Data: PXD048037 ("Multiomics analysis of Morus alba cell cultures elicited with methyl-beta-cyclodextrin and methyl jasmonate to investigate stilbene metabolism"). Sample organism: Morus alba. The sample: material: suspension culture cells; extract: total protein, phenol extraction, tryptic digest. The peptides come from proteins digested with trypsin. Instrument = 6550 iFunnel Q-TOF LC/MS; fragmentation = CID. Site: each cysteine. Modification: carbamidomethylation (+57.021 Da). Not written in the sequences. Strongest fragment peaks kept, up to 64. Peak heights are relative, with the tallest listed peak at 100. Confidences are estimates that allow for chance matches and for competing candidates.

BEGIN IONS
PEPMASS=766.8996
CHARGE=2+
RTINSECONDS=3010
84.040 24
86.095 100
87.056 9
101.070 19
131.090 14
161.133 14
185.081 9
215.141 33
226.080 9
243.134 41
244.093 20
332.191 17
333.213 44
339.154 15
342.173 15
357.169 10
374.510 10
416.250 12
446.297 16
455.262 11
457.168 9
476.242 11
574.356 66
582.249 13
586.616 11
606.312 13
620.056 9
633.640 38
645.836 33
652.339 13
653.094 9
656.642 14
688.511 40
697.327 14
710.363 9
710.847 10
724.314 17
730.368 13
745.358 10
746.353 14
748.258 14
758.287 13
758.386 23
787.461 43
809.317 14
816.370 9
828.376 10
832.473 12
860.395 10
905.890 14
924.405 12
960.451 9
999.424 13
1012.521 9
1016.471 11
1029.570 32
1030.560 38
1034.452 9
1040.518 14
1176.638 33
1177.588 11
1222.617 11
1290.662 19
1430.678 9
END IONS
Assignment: IENFNQNVGALSVK
Conf.: 0.90
Chemical formula: C67H109N19O22 | Calculated mass: 1531.7995 Da | Backbone bonds with an ion: 10 of 13 | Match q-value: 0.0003 | Residues the ladder does not order: N5-Q6, S12-K14
Peak annotations: 86.095 [imm. L/I] | 87.056 [imm. N] | 101.070 [imm. Q] | 215.141 [a2] | 226.080 [int. EN-H2O] | 243.134 [b2] | 244.093 [int. EN] | 333.213 [y3] | 446.297 [y4] | 574.356 [y6] | 645.836 [y12++] | 710.363 [y13++] | 746.353 [b6] | 758.386 [prec-NH3++] | 787.461 [y8] | 860.395 [b7] | 1016.471 [b9] | 1029.570 [y10] | 1176.638 [y11] | 1290.662 [y12]